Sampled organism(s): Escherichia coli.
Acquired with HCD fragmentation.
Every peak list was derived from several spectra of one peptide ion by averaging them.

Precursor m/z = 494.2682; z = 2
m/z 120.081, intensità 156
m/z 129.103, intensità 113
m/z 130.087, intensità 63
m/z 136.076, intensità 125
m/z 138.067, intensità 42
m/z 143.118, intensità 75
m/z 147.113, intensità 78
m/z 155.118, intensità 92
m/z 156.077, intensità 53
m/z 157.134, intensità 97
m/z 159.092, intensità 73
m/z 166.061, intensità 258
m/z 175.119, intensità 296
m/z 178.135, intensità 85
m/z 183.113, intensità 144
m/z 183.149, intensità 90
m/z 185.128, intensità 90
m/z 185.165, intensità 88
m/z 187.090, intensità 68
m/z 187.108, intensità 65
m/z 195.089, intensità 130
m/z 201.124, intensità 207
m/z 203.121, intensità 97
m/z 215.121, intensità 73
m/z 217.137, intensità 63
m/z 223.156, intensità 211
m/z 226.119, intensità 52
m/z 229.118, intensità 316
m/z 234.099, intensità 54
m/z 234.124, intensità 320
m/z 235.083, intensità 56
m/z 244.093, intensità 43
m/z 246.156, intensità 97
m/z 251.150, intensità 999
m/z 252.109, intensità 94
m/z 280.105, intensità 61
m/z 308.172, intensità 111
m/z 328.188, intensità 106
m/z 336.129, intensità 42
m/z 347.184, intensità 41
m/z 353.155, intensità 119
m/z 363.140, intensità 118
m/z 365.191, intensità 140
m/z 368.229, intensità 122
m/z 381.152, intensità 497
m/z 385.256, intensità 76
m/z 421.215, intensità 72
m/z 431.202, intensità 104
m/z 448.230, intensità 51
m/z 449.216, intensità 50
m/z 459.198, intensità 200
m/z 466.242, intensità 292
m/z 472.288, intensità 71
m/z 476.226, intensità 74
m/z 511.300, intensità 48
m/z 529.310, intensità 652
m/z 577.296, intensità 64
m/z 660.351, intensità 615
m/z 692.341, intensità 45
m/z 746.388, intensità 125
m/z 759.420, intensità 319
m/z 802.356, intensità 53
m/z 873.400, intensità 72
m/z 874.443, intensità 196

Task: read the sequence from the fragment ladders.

The 2+ precursor at m/z 494.2682 corresponds to a neutral mass of 986.522 Da.

y series read C-terminus first; origin at water plus a proton (19.018):
y1 175.119: +156.101 = R
y3 385.256: +210.137 = possibly L/I + P (order not shown)
y4 472.288: +87.032 = S
y5 529.310: +57.022 = G
y6 660.351: +131.041 = M
y7 759.420: +99.069 = V
y8 874.443: +115.023 = D
Last y ion to whole peptide (MH+): 113.09 = L/I

b ions in order from the N-terminus, measured from a proton (1.007):
b2 229.118: +228.111 = possibly D + L/I, or E + V, or M + P (order not shown)
b3 328.188: +99.070 = V

Reading, N- to C-terminus: LDVMGS[210.137]R (unresolved stretches are given as masses). Leu and Ile weigh the same, so both are written L.

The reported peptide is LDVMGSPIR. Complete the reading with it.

PI accounts for the 210.137 gap (calc. 210.137).
Peptide mass: 986.522 Da (calculated).

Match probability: 99%
Identified fragments:
y1: 175.119
a2: 201.124
b2: 229.118
b3: 328.188
y3-NH3: 368.229
y3: 385.256
y4: 472.288
y5-H2O: 511.300
y5: 529.310
y6: 660.351
y7: 759.420
y8: 874.443